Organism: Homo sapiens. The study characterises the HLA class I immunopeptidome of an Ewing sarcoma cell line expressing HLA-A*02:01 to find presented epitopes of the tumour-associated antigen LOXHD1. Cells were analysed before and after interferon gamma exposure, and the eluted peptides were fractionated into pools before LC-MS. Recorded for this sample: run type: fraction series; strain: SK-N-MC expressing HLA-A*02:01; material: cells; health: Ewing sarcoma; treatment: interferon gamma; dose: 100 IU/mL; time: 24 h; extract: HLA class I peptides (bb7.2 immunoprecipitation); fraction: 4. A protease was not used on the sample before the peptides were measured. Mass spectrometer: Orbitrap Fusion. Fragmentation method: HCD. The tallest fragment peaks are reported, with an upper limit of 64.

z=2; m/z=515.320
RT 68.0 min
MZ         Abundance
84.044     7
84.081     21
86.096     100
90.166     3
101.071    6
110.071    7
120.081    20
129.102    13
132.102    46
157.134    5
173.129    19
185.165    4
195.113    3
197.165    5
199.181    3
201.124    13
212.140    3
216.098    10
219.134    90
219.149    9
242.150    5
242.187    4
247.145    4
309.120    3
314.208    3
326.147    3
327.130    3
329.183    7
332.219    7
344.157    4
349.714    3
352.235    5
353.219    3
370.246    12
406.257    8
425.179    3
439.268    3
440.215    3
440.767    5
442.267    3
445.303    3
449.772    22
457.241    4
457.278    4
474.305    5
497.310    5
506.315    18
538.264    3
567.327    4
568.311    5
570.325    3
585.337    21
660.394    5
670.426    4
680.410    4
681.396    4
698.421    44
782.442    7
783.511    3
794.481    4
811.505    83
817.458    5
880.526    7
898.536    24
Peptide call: KLQSQLLSI (60%) or KLQSQLLSL (40%)
Precursor neutral mass: 1028.625 Da
Labelled peaks under the best match: 84.044: immonium Q-NH3 | 84.081: immonium K-NH3 | 86.096: immonium L/I | 101.071: immonium Q | 132.102: y1 | 201.124: y2-H2O | 216.098: internal QS | 219.134: y2 | 242.150: internal LQ | 242.187: b2 | 314.208: y3-H2O | 326.147: internal QSQ-H2O | 329.183: internal LQS | 332.219: y3 | 344.157: internal QSQ | 349.714: b6 2+ | 352.235: b3-H2O | 353.219: b3-NH3 | 370.246: b3 | 406.257: b7 2+ | 439.268: b4-H2O | 440.767: b8-H2O 2+ | 442.267: internal SQLL | 445.303: y4 | 449.772: b8 2+ | 457.241: internal LQSQ | 457.278: b4 | 506.315: prec-H2O 2+ | 567.327: b5-H2O | 568.311: b5-NH3 | 585.337: b5 | 660.394: y6 | 670.426: a6 | 680.410: b6-H2O | 681.396: b6-NH3 | 698.421: b6 | 783.511: a7 | 794.481: b7-NH3 | 811.505: b7 | 880.526: b8-H2O | 898.536: b8